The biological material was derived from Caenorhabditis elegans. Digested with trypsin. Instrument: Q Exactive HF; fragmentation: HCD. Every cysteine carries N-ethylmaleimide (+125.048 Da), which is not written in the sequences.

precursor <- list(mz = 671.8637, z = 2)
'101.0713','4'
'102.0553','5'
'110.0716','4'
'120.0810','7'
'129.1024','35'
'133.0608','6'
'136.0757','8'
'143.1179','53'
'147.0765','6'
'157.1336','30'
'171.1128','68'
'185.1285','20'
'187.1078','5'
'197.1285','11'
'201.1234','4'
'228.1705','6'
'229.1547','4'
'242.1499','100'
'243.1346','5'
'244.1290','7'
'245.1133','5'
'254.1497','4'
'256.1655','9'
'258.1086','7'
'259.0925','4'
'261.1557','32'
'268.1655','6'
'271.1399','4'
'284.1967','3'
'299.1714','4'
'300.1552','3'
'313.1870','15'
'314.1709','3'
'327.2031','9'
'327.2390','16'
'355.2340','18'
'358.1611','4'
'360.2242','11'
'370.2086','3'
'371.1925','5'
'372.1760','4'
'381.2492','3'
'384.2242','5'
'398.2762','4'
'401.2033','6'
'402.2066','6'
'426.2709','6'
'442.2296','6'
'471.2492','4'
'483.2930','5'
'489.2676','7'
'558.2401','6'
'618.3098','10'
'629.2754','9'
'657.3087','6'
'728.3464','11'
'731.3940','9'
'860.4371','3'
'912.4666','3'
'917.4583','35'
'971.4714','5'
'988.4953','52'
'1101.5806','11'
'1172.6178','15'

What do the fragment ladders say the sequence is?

Neutral mass 1341.713 Da (precursor m/z 671.8637, 2+).

We read the y series from the C-terminus, starting from water plus a proton (19.018):
y1 133.0608: +114.0430 = N
y2 261.1557: +128.0949 = K
y3 360.2242: +99.0685 = V
y4 489.2676: +129.0434 = E
y5 618.3098: +129.0422 = E
y6 731.3940: +113.0842 = L/I
y7 860.4371: +129.0431 = E
y8 917.4583: +57.0212 = G
y9 988.4953: +71.0370 = A
y10 1101.5806: +113.0853 = L/I
y11 1172.6178: +71.0372 = A
What is left from the last y ion to MH+: 170.10 = a gap that may be A + V, or G + L/I (this step gives no order)

We read the b series from the N-terminus, starting from a proton (1.007):
b2 171.1128: +170.1055 = a gap that may be A + V, or G + L/I (this step gives no order)
b3 242.1499: +71.0371 = A
b4 355.2340: +113.0841 = L/I
b5 426.2709: +71.0369 = A
b6 483.2930: +57.0221 = G

These steps get as far as (170.1055 Da)ALAGELEEVKN, leaving the gaps open. Each L may be isoleucine.

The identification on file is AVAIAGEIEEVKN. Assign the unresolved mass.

- AV: calculated 170.106, observed 170.1055
The peptide's calculated mass is 1341.714 Da.

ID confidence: high
Marked peaks:
- b3, 242.1499
- b2, 171.1128
- a2, 143.1179
- y9, 988.4953
- y8, 917.4583
- y2, 261.1557
- int. AI-CO, 157.1336
- int. AI, 185.1285
- b4, 355.2340
- a4, 327.2390
- int. AIAG, 313.1870
- y11, 1172.6178
- y10, 1101.5806
- y3, 360.2242
- y5, 618.3098
- y6, 731.3940
- int. AIA, 256.1655
- y2-NH3, 244.1290
- y4, 489.2676
- int. AGE, 258.1086
- int. VK, 228.1705
- y1, 133.0608
- b5, 426.2709
- int. IAGE, 371.1925
- b6, 483.2930
- y9-NH3, 971.4714
- int. EI, 243.1346
- imm. E, 102.0553
- int. EEV, 358.1611
- int. EE, 259.0925
- int. EIE, 372.1760
- a5, 398.2762
- y7, 860.4371
- int. GEI, 300.1552
- int. VAI, 284.1967